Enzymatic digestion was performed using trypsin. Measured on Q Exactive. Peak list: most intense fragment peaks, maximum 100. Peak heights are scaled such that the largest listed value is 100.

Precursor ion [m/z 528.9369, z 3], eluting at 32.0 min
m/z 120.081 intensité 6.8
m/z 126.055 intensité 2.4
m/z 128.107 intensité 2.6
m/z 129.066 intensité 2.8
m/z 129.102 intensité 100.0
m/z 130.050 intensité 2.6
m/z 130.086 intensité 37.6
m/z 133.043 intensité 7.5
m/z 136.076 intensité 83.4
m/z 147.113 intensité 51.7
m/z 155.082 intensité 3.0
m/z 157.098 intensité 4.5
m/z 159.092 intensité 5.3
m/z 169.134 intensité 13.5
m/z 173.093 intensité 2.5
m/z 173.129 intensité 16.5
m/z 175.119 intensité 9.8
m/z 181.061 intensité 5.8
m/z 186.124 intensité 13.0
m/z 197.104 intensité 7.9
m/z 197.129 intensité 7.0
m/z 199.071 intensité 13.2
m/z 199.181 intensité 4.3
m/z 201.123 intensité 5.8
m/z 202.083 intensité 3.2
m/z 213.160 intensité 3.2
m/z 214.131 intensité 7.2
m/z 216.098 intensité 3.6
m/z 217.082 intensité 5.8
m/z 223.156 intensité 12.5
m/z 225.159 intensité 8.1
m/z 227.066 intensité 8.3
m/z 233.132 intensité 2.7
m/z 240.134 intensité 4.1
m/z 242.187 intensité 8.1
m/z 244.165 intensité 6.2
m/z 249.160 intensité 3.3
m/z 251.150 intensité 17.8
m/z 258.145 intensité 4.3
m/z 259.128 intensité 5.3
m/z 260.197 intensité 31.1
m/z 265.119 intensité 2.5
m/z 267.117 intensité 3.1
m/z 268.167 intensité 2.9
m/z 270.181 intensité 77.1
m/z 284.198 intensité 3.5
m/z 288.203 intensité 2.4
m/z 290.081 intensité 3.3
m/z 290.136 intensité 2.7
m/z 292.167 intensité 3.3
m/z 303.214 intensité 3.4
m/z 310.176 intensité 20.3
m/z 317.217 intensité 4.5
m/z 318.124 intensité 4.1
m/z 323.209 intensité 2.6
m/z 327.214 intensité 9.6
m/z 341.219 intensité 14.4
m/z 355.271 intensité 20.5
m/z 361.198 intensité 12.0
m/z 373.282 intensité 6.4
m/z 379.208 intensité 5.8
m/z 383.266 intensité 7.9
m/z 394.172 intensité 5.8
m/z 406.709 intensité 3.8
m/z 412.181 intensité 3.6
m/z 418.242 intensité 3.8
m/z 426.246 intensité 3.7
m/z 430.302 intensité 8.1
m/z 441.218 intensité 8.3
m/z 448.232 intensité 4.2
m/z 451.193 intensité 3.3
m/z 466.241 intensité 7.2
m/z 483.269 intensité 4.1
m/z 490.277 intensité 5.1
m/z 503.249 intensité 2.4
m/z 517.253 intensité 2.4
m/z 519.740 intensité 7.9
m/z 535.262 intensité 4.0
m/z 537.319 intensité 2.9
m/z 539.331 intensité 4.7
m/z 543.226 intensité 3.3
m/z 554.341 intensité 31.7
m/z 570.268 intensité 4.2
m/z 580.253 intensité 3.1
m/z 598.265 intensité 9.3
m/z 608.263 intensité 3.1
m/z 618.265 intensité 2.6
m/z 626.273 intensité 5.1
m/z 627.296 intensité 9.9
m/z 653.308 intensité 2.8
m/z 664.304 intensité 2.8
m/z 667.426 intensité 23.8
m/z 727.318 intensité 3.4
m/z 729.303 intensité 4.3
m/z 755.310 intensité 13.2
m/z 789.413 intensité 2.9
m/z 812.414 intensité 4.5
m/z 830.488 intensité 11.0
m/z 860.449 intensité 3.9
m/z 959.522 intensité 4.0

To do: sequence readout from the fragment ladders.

Charge 3+ and m/z 528.9369 put the neutral mass of the precursor at 1583.789 Da.

Take water plus a proton (19.018) as the start and read the y series from the C-terminus:
y1 147.113: +128.095 = K
y2 244.165: +97.052 = P
y3 341.219: +97.054 = P
y5 554.341: +213.122 = maybe G + R, or N + V; order not shown
y6 667.426: +113.085 = L/I
y7 830.488: +163.062 = Y
y8 959.522: +129.034 = E
Intact peptide (MH+) less the final y ion: 625.27 = an unassigned stretch

b ladder as read from the N-terminus, with a proton (1.007) as the base:
b2 251.150: +250.143 = maybe H + L/I; order not shown
b3 379.208: +128.058 = Q
b4 466.241: +87.033 = S
b5 626.273: +160.032 = C(+57.02)
b6 755.310: +129.037 = E

Reading, N- to C-terminus: <250.143>QSC(+57.02)EYL<213.122>PPK (unresolved stretches are given as masses). Each L may be isoleucine.

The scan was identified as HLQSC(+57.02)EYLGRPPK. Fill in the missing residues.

250.143 Da is HL, whose residues add up to 250.143.
213.122 Da is GR, whose residues add up to 213.123.
Its calculated mass is 1583.788 Da, and the precursor gives 1583.789.

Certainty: 99%
Annotated peaks: 129.102 -> y1-H2O, 130.086 -> y1-NH3, 133.043 -> imm. C(cam), 136.076 -> imm. Y, 147.113 -> y1, 223.156 -> a2, 244.165 -> y2, 249.160 -> y4^2, 251.150 -> b2, 323.209 -> y3-H2O, 327.214 -> int LGR, 341.219 -> y3, 361.198 -> b3-H2O, 379.208 -> b3, 448.232 -> b4-H2O, 466.241 -> b4, 490.277 -> int YLGR, 537.319 -> y5-NH3, 554.341 -> y5, 608.263 -> b5-H2O, 626.273 -> b5, 667.426 -> y6, 727.318 -> a6, 755.310 -> b6, 830.488 -> y7, 959.522 -> y8